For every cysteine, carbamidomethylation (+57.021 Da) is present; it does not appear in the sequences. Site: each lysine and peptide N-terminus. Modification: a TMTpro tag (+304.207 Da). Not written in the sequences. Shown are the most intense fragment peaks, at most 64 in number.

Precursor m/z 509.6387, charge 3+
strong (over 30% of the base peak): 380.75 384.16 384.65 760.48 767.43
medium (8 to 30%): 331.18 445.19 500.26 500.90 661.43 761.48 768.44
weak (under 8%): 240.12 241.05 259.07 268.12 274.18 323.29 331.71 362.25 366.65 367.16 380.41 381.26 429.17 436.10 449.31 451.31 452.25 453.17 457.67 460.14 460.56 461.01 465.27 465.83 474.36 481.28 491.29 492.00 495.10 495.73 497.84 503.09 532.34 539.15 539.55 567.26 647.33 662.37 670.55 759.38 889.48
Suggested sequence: VWAVPGLPEVR (99%)
Mods: only the fixed ones | Intensity explained: 71% | Cleavages seen: 4 of 10 | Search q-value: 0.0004 | From protein: Bifunctional F420 biosynthesis protein FbiB (fbiB, A0A291Q8U7) | Organism: Streptomyces formicae | Precursor neutral mass: 1525.894 Da | Order not fixed by the main ion series: V1-A3, G6-L7, P8-R11
Fragment annotation:
331.18,b3(2+)
380.75,b4(2+)
384.16,y7(2+)
429.17,b5(2+)
500.26,y4
661.43,b3
662.37,b3 iso1
760.48,b4
761.48,b4 iso1
767.43,y7
768.44,y7 iso1

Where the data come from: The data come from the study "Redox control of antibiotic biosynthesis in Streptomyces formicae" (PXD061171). organism=Streptomyces formicae. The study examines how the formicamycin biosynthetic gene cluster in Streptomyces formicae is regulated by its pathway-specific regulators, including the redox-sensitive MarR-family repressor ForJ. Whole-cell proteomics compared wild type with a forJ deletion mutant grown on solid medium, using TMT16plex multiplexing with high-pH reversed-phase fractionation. Proteins were cut into peptides with trypsin. Instrument: Orbitrap Eclipse, CID. Fragment masses are of low resolution, good to about 0.5 m/z.